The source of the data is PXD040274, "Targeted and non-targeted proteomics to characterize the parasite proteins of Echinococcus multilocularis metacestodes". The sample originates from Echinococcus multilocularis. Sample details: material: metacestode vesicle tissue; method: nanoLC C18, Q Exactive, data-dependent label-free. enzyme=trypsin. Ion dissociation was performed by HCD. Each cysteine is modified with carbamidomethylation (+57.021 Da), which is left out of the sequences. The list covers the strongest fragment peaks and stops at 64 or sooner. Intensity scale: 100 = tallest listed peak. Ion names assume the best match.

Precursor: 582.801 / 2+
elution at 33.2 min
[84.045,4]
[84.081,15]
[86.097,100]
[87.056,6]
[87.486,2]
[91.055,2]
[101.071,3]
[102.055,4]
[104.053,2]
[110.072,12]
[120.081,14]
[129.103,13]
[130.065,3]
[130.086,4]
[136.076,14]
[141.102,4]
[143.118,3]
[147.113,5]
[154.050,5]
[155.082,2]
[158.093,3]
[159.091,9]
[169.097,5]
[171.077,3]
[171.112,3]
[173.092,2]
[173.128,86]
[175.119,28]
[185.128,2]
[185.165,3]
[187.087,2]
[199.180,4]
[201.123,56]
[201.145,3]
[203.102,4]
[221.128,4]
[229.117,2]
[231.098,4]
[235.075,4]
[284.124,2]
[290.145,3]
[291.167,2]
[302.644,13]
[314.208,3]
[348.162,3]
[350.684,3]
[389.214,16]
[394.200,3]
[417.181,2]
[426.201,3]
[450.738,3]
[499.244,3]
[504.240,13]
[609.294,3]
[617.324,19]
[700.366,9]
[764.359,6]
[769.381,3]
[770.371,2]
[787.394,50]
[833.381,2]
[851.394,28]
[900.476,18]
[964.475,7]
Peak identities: immonium L/I 86.097, a2 173.128, b2 201.123, y7-CH4SO 787.394, y1 175.119, y7 851.394, y5 617.324, y8-CH4SO 900.476, y3 389.214, y4 504.240, y6-CH4SO 700.366, y8 964.475, y6 764.359, SM[+15.9949] internal 235.075, y7-CH4SO++ 394.200, b3 314.208, y2 290.145, y1-NH3 158.093, ISM[+15.9949] internal 348.162, y7++ 426.201, y7-H2O 833.381, LD internal 229.117, immonium M 104.053
Putative IDs:
#1 SLISM[+15.9949]LDVDR, 0.99
Modified residues: oxidation on M5; Calculated mass: 1163.5856 Da; Share of listed intensity explained: 70%; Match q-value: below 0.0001; Protein match: Calpain A (EmuJ_000911200, A0A068Y9K5); Protein's organism: Echinococcus multilocularis; Measured neutral mass: 1163.587 Da; Order not fixed by the main ion series: S1-L2